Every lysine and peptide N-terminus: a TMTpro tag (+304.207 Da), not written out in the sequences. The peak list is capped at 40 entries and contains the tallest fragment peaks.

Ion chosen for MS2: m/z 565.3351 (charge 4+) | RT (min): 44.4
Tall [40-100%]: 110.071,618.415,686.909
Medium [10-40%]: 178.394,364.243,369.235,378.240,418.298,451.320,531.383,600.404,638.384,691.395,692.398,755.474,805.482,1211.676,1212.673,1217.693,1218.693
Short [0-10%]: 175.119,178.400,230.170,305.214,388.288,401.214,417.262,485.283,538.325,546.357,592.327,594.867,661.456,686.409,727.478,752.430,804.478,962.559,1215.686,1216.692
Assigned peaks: 175.12 [y1]; 401.21 [y3]; 417.26 [y4^2+]; 962.56 [y5]; 538.33 [y6^2+]; 594.87 [y7^2+]; 638.38 [y8^2+]; 686.91 [y9^2+]; 752.43 [y10^2+]; 418.30 [b1]; 531.38 [b2]; 618.42 [b3]; 755.47 [b4]; 378.24 [b4^2+]; 600.40 [b3-H2O]; 369.24 [b4-H2O^2+]; 727.48 [a4]; 110.07 [H immonium]; 305.21 [cleaved tag]
Candidate sequences:
* LISHMPSLIEKPER (confident)
PTMs: only the fixed ones | Molecular formula: C89[13C]14H174N22[15N]4O27S | Precursor error: -0.0 ppm | Intensity explained: 66% | Bond coverage: 12 of 13 | Source protein: Protein APA1 (APA1, P16550) | Protein's organism: Saccharomyces cerevisiae

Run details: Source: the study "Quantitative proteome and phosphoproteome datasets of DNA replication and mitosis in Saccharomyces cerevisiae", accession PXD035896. The sample under study is from Saccharomyces cerevisiae. Experimental condition: strain: W303; material: cells; genotype: wild type; medium: YEPD (yeast extract, peptone, glucose); method: TMT isobaric labelling. Proteolysis: trypsin. Fragmentation = HCD.